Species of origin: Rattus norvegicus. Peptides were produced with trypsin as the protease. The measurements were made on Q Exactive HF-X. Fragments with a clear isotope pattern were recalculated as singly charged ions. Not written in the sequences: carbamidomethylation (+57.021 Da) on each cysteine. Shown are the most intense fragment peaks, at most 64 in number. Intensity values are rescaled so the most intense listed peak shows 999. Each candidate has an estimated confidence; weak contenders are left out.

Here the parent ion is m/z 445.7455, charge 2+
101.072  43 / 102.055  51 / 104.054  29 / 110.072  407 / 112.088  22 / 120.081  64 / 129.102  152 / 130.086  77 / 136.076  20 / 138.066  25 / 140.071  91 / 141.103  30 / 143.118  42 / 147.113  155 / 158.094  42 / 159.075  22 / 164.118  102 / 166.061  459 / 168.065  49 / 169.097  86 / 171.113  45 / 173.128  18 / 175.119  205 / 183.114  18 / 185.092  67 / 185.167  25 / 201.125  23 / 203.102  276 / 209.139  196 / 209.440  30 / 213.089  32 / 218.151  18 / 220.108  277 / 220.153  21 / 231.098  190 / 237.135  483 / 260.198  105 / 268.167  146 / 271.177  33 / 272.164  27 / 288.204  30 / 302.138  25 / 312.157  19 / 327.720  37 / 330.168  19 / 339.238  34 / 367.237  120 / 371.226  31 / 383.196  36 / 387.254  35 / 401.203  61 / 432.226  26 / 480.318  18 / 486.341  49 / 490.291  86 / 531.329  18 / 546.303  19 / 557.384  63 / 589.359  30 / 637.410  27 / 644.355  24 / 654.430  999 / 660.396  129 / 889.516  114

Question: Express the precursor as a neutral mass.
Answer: 889.476 Da, from (m/z − 1.00728) × 2.

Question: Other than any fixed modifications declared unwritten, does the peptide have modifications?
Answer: Modifications to report: none.

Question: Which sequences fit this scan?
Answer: TEAVTEIK, very strong

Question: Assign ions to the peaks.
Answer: y4-NH3++ 237.135, a2+ 203.102, b2+ 231.098, y1+ 147.113, y1-H2O+ 129.102, y6+ 660.396, y2+ 260.198, y4+ 490.291, y1-NH3+ 130.086, b4+ 401.203, immonium E 102.055, b4-H2O+ 383.196, b2-H2O+ 213.089, y3-H2O+ 371.226, y5+ 589.359, internal AVT 272.164, b3+ 302.138, internal VTE-H2O 312.157, internal VTE 330.168

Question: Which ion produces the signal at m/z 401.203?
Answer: m/z 401.203: b4+, the first 4 residues (TEAV), charge 1+.

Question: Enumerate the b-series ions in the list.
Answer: b2, b3 and b4.

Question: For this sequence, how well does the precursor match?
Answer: We calculate m/z 445.7451, so the error is +0.9 ppm.